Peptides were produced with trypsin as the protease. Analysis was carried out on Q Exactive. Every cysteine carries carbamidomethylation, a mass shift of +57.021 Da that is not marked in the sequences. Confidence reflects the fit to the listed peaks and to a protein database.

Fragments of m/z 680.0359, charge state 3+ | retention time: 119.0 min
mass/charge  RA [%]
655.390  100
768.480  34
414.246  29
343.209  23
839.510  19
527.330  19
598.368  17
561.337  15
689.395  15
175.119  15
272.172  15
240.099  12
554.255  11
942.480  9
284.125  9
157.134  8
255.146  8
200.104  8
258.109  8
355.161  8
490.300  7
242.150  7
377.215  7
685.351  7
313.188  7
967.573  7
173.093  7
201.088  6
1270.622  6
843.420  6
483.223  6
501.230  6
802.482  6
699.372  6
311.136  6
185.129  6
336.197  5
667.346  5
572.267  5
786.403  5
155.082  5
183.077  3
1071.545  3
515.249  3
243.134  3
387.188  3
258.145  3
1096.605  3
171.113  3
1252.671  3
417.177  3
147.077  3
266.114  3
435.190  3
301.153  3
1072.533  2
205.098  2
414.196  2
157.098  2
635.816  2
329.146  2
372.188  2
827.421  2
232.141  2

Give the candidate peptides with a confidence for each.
{"EATAQALTGVEQAIGALAAPR": "99%"}

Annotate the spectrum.
157.098 int. GV, 157.134 int. AL-CO, 171.113 int. IG, 173.093 a2, 175.119 y1, 183.077 b2-H2O, 185.129 int. AL, 200.104 int. AQ, 201.088 b2, 240.099 int. EQ-H2O, 242.150 int. AIG, 255.146 y2-NH3, 258.109 int. EQ, 258.145 int. TGV, 272.172 y2, 284.125 b3-H2O, 301.153 int. TAQ, 311.136 int. EQA-H2O, 313.188 int. QAL, 329.146 int. EQA, 343.209 y3, 355.161 b4-H2O, 372.188 int. ATAQ, 387.188 int. TGVE, 414.196 int. GVEQ, 414.246 y4, 483.223 b5-H2O, 501.230 b5, 527.330 y5, 554.255 b6-H2O, 572.267 b6, 598.368 y6, 655.390 y7, 667.346 b7-H2O, 685.351 b7, 768.480 y8, 786.403 b8, 839.510 y9, 843.420 b9, 942.480 b10, 967.573 y10, 1071.545 b11, 1096.605 y11, 1270.622 b13

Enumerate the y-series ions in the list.
y1, y2, y3, y4, y5, y6, y7, y8, y9, y10 and y11.

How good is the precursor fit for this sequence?
The calculated value is m/z 680.0358, and the resulting error is +0.2 ppm.

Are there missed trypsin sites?
No missed sites.

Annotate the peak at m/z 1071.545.
The peak at m/z 1071.545 is b11: the first 11 residues (EATAQALTGVE), charge 1+.